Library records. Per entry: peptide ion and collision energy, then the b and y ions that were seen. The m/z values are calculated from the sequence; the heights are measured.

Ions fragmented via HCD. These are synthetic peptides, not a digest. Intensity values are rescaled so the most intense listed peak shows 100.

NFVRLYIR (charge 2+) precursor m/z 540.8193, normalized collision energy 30
175.12; 100 y1
906.52; 51 b7
262.12; 32 b2
793.44; 32 b6
564.35; 28 y4
451.27; 18 y3
361.19; 11 b3
517.29; 9 b4
410.26; 8 y6++
483.80; 8 y7++
288.20; 7 y2
630.37; 4 b5
397.22; 3 b6++

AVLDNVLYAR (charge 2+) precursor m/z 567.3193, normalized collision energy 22
963.53; 100 y8
482.27; 93 y8++
171.11; 76 b2
522.30; 63 y4
850.44; 61 y7
409.22; 39 y3
735.41; 33 y6
284.20; 27 b3
612.34; 23 b6
175.12; 20 y1
399.22; 18 b4
621.37; 13 y5
246.16; 9 y2

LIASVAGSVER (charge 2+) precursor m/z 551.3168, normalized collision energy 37
875.46; 100 y9
227.18; 67 b2
618.32; 63 y6
547.28; 36 y5
804.42; 36 y8
175.12; 31 y1
717.39; 18 y7
298.21; 10 b3
490.26; 5 y4
988.54; 5 y10
385.24; 3 b4
304.16; 3 y2
403.23; 3 y3
359.20; 1 y7++
484.31; 1 b5
309.66; 1 y6++